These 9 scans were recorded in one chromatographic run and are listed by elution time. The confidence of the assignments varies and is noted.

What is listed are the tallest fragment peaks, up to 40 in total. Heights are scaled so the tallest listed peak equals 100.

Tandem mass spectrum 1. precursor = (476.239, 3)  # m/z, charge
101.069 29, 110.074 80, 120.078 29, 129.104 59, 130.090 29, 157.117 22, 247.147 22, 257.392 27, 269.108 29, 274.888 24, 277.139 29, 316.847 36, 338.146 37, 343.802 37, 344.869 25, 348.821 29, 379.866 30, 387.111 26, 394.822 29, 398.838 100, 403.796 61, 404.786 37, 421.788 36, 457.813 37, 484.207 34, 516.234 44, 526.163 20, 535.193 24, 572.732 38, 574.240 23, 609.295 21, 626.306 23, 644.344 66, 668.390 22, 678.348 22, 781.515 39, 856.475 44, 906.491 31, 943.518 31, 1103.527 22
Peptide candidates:
1. GSAMHSLVPRDEK: outside chance, 35%
Peak assignments: {"imm(H)": 110.074, "y1-H2O": 129.104, "b5": 484.207, "y5": 644.344, "y7": 856.475, "y8": 943.518}

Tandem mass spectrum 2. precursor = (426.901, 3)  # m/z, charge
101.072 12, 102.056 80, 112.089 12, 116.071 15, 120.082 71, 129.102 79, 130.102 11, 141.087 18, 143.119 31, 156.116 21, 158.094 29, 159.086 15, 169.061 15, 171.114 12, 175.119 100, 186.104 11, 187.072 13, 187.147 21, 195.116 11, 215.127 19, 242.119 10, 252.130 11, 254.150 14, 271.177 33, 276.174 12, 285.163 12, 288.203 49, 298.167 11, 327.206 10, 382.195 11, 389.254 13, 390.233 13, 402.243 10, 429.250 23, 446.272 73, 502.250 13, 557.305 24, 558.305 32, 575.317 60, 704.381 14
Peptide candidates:
1. FKGIEGAEGTLR at M+1: probable, 90%
Peak assignments: {"imm(E)": 102.056, "imm(R-NH3)": 112.089, "imm(F)": 120.082, "GI-CO internal": 143.119, "y1-NH3": 158.094, "EG-H2O internal": 169.061, "GI internal": 171.114, "y1": 175.119, "EG internal": 187.072, "b4-NH3^2+": 215.127, "y2-NH3": 271.177, "b2": 276.174, "y2": 288.203, "y3": 389.254, "b4-NH3": 429.250, "b4": 446.272, "b5-H2O": 557.305, "b5-H2O 13C": 558.305, "b5": 575.317}

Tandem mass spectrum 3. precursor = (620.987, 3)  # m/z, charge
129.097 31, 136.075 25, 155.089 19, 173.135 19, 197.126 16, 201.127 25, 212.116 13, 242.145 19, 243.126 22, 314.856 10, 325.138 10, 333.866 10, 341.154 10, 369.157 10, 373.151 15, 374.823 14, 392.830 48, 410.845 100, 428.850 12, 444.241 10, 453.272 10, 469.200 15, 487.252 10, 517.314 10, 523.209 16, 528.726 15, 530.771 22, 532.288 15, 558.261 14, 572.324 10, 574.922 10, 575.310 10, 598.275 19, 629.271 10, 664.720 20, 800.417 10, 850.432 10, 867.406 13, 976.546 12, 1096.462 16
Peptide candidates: not identified

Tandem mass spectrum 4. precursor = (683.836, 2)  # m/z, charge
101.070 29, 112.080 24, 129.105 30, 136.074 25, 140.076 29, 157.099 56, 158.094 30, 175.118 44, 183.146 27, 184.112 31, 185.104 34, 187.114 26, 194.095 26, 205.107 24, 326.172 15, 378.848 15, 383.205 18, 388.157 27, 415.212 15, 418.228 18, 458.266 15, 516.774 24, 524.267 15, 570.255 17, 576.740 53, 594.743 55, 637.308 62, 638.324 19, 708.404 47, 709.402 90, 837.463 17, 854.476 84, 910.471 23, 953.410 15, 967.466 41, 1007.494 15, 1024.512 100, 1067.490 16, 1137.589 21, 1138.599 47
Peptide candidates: unassigned

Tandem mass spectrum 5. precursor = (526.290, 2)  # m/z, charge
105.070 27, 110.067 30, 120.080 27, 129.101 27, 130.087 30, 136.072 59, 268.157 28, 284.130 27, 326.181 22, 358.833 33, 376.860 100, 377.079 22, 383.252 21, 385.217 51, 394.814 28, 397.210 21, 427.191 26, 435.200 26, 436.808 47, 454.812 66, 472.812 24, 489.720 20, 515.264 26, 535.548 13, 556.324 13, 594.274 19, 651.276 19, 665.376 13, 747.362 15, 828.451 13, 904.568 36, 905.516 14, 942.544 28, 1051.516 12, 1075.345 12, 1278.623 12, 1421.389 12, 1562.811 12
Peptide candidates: no peptide assigned

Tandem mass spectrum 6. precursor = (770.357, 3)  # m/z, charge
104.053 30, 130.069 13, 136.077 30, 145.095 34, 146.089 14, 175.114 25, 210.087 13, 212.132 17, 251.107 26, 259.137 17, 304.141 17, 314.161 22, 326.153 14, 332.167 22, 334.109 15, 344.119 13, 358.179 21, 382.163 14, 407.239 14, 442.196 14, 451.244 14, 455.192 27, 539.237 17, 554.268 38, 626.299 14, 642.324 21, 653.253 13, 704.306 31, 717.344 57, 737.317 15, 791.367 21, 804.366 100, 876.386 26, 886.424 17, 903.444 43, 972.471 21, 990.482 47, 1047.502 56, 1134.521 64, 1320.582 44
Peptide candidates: unassigned

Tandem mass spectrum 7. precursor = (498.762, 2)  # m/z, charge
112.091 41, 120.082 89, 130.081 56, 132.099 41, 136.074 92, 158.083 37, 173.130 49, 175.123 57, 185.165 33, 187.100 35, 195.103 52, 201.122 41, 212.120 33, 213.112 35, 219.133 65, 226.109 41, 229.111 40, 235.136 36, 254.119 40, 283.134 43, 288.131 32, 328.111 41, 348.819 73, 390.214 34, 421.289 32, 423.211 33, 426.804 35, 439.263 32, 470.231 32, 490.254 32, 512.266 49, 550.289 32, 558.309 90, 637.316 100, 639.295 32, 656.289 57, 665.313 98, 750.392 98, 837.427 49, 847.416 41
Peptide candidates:
1. MRETFLSL: favoured, 65%
Peak assignments: {"imm(F)": 120.082, "y1": 132.099, "y2-H2O": 201.122, "y2": 219.133, "precursor-NH3^2+": 490.254, "a5": 637.316, "b5": 665.313, "b7-H2O": 847.416}

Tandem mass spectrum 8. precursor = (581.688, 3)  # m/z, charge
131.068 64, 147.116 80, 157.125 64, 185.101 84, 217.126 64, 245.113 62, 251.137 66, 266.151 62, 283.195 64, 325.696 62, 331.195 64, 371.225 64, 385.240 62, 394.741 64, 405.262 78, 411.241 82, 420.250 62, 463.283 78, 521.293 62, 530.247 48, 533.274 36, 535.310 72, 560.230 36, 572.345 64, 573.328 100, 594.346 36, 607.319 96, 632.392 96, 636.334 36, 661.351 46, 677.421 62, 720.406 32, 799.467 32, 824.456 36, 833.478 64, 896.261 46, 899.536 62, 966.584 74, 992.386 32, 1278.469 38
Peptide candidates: unknown

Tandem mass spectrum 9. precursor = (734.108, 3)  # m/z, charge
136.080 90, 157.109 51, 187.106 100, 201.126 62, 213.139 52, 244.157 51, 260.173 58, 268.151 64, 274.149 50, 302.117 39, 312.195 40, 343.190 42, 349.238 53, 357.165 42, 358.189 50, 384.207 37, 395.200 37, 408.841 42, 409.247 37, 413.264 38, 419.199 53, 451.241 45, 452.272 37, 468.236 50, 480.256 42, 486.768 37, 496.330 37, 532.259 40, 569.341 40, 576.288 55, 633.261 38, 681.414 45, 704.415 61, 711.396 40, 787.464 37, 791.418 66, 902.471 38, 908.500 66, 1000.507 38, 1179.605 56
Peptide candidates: unidentified

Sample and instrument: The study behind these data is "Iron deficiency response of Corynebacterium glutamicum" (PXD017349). Sample: Corynebacterium glutamicum ATCC 13032. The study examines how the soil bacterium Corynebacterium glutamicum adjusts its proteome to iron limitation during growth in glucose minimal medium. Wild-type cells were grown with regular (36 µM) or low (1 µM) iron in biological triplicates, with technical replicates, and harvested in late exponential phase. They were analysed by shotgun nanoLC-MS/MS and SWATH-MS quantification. Sample details: strain: ATCC 13032; genotype: wild type; material: cells; medium: glucose minimal medium; time: late exponential phase; treatment: regular iron; dose: 36 µM iron. Protein cleavage by trypsin. MS instrument: TripleTOF 6600.